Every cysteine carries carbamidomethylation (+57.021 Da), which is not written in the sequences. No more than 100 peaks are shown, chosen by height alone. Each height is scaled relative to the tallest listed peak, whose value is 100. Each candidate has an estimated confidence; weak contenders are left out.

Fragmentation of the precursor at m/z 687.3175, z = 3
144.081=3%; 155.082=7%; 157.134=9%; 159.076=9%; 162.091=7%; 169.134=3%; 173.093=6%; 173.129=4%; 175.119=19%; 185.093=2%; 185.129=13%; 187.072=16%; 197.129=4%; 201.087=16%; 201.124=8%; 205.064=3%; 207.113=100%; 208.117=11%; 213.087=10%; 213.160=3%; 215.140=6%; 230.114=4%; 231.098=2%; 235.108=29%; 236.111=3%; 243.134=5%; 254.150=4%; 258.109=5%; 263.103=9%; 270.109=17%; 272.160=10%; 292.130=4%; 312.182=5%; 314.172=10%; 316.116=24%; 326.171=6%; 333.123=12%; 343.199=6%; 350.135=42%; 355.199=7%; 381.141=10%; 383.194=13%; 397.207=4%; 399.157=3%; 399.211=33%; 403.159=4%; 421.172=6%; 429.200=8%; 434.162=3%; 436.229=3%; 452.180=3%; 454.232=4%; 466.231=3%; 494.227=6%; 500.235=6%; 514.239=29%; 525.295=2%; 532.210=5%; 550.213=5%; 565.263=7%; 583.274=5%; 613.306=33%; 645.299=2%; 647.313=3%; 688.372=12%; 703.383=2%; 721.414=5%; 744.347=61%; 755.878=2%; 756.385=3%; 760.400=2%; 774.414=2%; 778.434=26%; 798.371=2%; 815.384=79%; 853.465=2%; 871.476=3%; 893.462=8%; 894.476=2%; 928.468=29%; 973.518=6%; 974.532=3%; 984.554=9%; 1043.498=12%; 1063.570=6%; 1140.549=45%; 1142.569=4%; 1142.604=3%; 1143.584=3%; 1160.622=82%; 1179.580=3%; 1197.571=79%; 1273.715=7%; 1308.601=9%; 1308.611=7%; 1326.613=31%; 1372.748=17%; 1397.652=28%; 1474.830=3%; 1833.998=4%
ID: SFDAELAEGPDLAMVDSHR - confident
Bonds covered: 17 of 18
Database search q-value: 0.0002
Protein: Isocitrate dehydrogenase [NADP] (icd2, A0ABY3ZAJ5)
Protein positions: 316-334
Organism: Streptomyces rimosus
Order not fixed by the main ion series: S1-F2
Peak identities: y_1 at 175.119, y_2 at 312.182, y_3 at 399.211, y_4 at 514.239, y_5 at 613.306, y_6 at 744.347, y_7 at 815.384, y_8 at 928.468, y_9 at 1043.498, y_10 at 1140.549, y_11 at 1197.571, y_12 at 1326.613, y_13 at 1397.652, y_14(2+) at 755.878, b_2 at 235.108, b_3 at 350.135, b_4 at 421.172, b_5 at 550.213, y_12-H2O at 1308.601, b_4-H2O at 403.159, b_5-H2O at 532.210, a_2 at 207.113, GP internal at 155.082, LA-CO internal at 157.134, DA-CO internal at 159.076, AE-CO internal at 173.093, PD-CO internal at 185.093, LA internal at 185.129, DA internal at 187.072, AE internal at 201.087, PD internal at 213.087, EL-CO internal at 215.140, EL internal at 243.134, AEG internal at 258.109, FD internal at 263.103, GPD internal at 270.109, AEL internal at 314.172, DAE internal at 316.116, PDL internal at 326.171, GPDL internal at 383.194, PDLA internal at 397.207, DAEL internal at 429.200, a_2 M+1 at 208.117, b_2 M+1 at 236.111, y_14(2+) M+1 at 756.385

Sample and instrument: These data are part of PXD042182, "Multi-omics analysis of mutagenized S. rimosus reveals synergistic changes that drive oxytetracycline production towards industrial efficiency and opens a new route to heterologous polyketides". The sample is from Streptomyces rimosus subsp. rimosus. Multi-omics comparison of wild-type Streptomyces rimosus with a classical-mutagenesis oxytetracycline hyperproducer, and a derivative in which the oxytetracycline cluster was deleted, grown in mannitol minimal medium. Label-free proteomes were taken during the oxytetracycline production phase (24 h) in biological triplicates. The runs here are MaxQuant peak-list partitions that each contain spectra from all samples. Conditions of this sample: material: cells. Proteins were subjected to digestion with trypsin. Tandem mass spectra were obtained on Q Exactive HF. Processing: isotope clusters collapsed and converted to charge 1; other peaks left as measured.